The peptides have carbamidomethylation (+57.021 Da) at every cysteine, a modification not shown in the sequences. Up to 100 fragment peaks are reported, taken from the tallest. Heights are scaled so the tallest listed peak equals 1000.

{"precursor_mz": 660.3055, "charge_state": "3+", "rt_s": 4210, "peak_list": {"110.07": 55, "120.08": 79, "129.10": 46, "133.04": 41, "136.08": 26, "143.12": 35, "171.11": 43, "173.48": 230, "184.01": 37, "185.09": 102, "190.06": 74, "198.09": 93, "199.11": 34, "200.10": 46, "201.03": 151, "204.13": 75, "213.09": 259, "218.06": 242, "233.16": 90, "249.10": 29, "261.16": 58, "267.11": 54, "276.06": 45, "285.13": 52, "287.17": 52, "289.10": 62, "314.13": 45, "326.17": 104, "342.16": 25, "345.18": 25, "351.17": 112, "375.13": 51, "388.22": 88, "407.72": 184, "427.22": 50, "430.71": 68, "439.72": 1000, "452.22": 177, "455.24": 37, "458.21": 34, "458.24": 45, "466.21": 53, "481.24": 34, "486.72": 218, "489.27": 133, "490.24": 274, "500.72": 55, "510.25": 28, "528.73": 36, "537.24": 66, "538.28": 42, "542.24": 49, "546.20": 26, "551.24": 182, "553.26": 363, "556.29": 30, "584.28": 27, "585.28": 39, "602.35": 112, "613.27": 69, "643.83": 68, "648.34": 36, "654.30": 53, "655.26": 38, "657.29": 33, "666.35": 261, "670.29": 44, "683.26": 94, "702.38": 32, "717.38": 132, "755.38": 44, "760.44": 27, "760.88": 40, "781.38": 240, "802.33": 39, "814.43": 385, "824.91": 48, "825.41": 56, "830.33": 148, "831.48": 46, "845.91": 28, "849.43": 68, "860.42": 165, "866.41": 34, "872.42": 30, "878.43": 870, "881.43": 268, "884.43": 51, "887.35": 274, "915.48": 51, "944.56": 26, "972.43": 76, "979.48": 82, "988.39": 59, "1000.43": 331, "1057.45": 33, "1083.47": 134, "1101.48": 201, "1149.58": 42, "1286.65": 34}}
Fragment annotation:
110.07,imm(H)
120.08,imm(F)
129.10,y1-H2O+
133.04,imm(C(cam))
143.12,GI-CO internal
171.11,GI internal
185.09,PD-CO internal
190.06,a2+
199.11,TP internal
200.10,AQ internal
204.13,y2+
213.09,PD internal
218.06,b2+
249.10,EH-H2O internal
267.11,EH internal
285.13,HF internal
287.17,y3-CH4SO+
289.10,b3+
314.13,TPD internal
326.17,PDL internal
342.16,HFG internal
351.17,y3+
388.22,y4-CH4SO+
407.72,y8-CH4SO++
427.22,ITPD internal
430.71,y8-H2O++
439.72,y8++
452.22,y4+
455.24,HFGI internal
458.24,y9-CH4SO++
466.21,AQEH internal
481.24,y9-H2O++
489.27,y5-CH4SO+
490.24,y9++
500.72,b9++
542.24,b10-H2O++
546.20,b5+
551.24,b10++
553.26,y5+
602.35,y6-CH4SO+
648.34,y6-H2O+
654.30,prec-H2O+++
655.26,a6+
657.29,b12++
666.35,y6+
683.26,b6+
717.38,y7-CH4SO+
781.38,y7+
802.33,a7+
814.43,y8-CH4SO+
830.33,b7+
845.91,y15++
849.43,y16-CH4SO++
860.42,y8-H2O+
872.42,y16-H2O++
878.43,y8+
881.43,y16++
887.35,b8+
915.48,y9-CH4SO+
972.43,a9+
979.48,y9+
1000.43,b9+
1083.47,b10-H2O+
1101.48,b10+
1149.58,y11+
Sequence: GCAQEHFGITPDLTTM[Oxidation]GK
Certainty: 0.99
PTMs: oxidation on M16; Matched intensity: 81%; Bond coverage: 14 of 17; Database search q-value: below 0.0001; Source protein: Glutamate-1-semialdehyde 2,1-aminomutase, chloroplastic (GSA, Q39566); Protein positions: 286-303; Taxon: Chlamydomonas reinhardtii

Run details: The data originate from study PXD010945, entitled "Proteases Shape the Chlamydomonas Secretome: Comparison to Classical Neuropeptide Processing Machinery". The origin of the sample is Chlamydomonas reinhardtii. Recorded for this sample: material: soluble secretome of mating gametes; extract: SDS-PAGE gel slice, tryptic digest. Protease: trypsin. Fragmentation: HCD; instrument: Orbitrap Fusion.